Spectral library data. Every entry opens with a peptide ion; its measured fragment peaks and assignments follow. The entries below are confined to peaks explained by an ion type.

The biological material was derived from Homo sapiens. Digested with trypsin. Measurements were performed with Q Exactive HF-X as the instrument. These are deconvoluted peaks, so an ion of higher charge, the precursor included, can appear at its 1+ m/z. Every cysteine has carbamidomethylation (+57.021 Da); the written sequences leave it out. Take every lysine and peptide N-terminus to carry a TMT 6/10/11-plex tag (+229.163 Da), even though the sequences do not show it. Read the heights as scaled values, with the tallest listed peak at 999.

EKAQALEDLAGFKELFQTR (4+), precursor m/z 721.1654
2881.647   999 p; 230.171   540 cleaved tag; 1343.761   500 b8; 915.569   247 b4; 120.081   212 Imm-F; 986.606   201 b5; 1538.894   183 y11; 175.119   156 y1; 1099.691   122 b6; 1354.772   109 y9
2218.275   104 b14; 1228.734   92 b7; 887.574   87 a4; 1456.846   81 b9; 1896.050   68 y14; 1527.884   67 b10; 1425.810   67 y10; 958.611   66 a5; 664.379   63 y5; 787.509   55 b3
Estimated confidence: almost certain

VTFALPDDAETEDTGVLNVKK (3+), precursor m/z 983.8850
230.171   999 cleaved tag; 761.477   983 b5; 648.393   924 b4; 1316.868   442 y8; 329.239   425 b1; 328.114   399 int(PDD); 1059.731   373 y5; 577.356   346 b3; 946.647   332 y4; 2189.173   286 y16
376.276   275 y1; 301.244   274 a1; 430.287   265 b2; 733.534   256 y2; 1215.821   225 y7; 399.151   160 int(PDDA); 1431.896   154 y9; 1088.584   144 b8; 1661.987   144 y11; 528.194   143 int(PDDAE)
320.161   142 int(TFA); 832.603   142 y3; 1862.068   107 y13; 213.087   101 int(PD); 1159.620   100 b9; 620.398   96 a4; 733.482   92 a5; 1288.664   89 b10; 973.557   88 b7; 249.124   86 int(TF)
549.361   84 a3; 1560.939   74 y10; 2171.159   70 y16-H2O; 1977.093   61 y14
Estimated confidence: almost certain

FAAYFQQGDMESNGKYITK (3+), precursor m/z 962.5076
230.171   999 cleaved tag; 2885.521   495 p; 519.314   462 b3; 682.378   370 b4; 448.277   354 b2; 377.240   332 b1; 477.325   218 y2; 1628.914   204 y10; 376.276   199 y1; 829.447   183 b5
1368.828   168 y8; 349.245   154 a1; 753.473   149 y4; 120.081   128 Imm-F; 1167.754   124 y6; 1800.962   111 y12; 590.409   107 y3; 1257.612   106 b9; 136.076   102 Imm-Y; 654.383   99 a4
2204.154   91 y15; 420.282   81 a2; 491.319   71 a3; 1281.797   68 y7; 1929.021   62 y13; 2040.063   57 y14-NH3; 1497.871   54 y9; 2133.057   53 b15; 101.071   51 Imm-Q
Estimated confidence: almost certain